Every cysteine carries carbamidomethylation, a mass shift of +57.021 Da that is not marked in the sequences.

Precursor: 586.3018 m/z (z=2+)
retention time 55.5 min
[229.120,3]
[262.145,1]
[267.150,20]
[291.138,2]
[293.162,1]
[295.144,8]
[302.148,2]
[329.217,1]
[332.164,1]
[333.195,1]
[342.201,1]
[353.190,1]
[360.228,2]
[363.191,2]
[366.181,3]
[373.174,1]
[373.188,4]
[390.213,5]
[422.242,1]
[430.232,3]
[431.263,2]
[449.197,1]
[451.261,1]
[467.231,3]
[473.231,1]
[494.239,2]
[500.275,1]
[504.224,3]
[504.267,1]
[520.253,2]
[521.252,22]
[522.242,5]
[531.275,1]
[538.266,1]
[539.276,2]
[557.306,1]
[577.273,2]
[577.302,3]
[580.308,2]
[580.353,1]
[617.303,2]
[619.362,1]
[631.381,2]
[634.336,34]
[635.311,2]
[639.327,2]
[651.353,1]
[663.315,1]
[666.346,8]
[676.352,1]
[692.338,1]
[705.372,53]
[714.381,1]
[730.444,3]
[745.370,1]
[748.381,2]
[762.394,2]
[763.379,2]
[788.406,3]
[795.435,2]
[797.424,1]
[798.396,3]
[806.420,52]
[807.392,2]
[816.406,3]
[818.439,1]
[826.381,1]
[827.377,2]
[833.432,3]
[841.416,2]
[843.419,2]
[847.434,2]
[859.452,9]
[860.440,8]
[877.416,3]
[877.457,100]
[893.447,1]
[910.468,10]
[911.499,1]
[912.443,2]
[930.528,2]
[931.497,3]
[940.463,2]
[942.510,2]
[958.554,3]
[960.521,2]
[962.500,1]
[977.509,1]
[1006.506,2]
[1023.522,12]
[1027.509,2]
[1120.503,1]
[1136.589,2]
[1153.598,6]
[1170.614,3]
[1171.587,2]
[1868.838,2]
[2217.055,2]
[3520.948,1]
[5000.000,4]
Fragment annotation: y8 877.457, y6 705.372, y7 806.420, y5 634.336, y4 521.252, a2 267.150, y8-H2O 859.452, b2 295.144, y8-NH3 860.440, y3 390.213, y3-NH3 373.188, b3 366.181, b4 467.231, y4-NH3 504.224, y8-H2O++ 430.232, p-H2O++ 577.302, y7-H2O 788.406, y5-NH3 617.303, b5-H2O 520.253, y9-H2O 1006.506, p 1171.587, b6 651.353, y6++ 353.190, b5 538.266
Match: FFATALMQSR
How sure: 99%
Modified residues: none
Chemical formula: C53H82N14O14S
Mass error: +3.0 ppm
Explained intensity: 67%
Bonds covered: 6 of 9
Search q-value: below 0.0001
Probably co-isolated: VLEVVSIAVNK [z=2] - b3 342.201, y4 431.263, y6 631.381, y7 730.444, y9 958.554

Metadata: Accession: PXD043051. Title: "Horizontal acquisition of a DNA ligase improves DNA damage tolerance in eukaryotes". The biological material was derived from Adineta vaga. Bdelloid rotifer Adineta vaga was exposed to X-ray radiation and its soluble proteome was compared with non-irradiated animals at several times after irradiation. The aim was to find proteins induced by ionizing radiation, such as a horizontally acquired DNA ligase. Experimental condition: material: whole animal soluble protein extract. The proteins underwent trypsin digestion. Data acquired on timsTOF Pro.